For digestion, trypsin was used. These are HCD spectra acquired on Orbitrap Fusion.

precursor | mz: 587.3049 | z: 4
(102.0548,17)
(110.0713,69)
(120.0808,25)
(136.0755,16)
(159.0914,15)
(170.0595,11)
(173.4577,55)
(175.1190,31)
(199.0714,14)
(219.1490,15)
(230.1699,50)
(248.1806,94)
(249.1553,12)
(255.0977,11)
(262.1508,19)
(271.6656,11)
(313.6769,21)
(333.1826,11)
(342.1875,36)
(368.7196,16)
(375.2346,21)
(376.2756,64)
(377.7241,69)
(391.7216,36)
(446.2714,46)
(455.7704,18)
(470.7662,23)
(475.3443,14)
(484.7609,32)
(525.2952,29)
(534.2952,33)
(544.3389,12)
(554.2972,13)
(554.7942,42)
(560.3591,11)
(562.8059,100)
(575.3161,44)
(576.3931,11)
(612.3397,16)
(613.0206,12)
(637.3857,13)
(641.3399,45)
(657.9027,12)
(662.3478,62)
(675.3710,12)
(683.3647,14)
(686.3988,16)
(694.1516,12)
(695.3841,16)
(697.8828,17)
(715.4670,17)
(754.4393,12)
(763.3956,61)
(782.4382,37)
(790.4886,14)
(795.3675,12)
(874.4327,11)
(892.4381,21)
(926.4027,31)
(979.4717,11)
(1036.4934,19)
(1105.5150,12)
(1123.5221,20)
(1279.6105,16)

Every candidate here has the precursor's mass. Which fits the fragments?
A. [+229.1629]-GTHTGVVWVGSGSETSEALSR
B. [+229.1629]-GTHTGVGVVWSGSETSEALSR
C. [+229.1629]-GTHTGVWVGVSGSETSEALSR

It's C: [+229.1629]-GTHTGVWVGVSGSETSEALSR.

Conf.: 0.99
Fragment annotation:
175.12: y1
262.15: y2
375.23: y3
446.27: y4
575.32: y5
662.35: y6
763.40: y7
892.44: y8
979.47: y9
1036.49: y10
1123.52: y11
1279.61: y13
525.30: b3
313.68: b4²⁺
683.36: b5
342.19: b5²⁺
782.44: b6
391.72: b6²⁺
484.76: b7²⁺
534.30: b8²⁺
562.81: b9²⁺
612.34: b10²⁺
874.43: y8-H2O
1105.52: y11-H2O
333.18: b5-H2O²⁺
754.44: a6
102.05: imm(E)
110.07: imm(H)
159.09: imm(W)
230.17: tag ion